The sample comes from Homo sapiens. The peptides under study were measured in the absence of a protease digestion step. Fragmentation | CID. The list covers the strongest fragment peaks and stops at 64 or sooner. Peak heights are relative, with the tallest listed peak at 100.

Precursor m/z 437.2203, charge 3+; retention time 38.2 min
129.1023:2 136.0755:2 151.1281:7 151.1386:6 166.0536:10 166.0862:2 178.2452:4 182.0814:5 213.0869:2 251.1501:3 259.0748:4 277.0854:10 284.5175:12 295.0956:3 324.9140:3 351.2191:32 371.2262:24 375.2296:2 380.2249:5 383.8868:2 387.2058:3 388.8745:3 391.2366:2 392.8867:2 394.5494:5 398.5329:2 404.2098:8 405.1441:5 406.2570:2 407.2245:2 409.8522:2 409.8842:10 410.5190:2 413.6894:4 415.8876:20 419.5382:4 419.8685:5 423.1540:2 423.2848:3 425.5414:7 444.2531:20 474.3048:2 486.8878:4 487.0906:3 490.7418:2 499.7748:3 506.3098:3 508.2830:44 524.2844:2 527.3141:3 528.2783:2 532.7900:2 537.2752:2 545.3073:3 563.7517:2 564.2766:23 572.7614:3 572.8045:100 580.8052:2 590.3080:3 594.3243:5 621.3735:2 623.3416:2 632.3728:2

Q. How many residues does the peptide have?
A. 9 residues.

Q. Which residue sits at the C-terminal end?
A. M, that is, methionine.

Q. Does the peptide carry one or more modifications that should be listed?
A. Yes, namely oxidation on M9.

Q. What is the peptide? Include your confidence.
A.
1. RRWFIQQEM[Oxidation] (prob. 98%)

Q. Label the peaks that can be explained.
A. b8²⁺ 572.8045, b7²⁺ 508.2830, b6²⁺ 444.2531, parent-CH4SO³⁺ 415.8876, y1 166.0536, y2-H2O 277.0854, b5²⁺ 380.2249, y3-H2O 405.1441, b7-NH3²⁺ 499.7748, y2 295.0956, y3 423.1540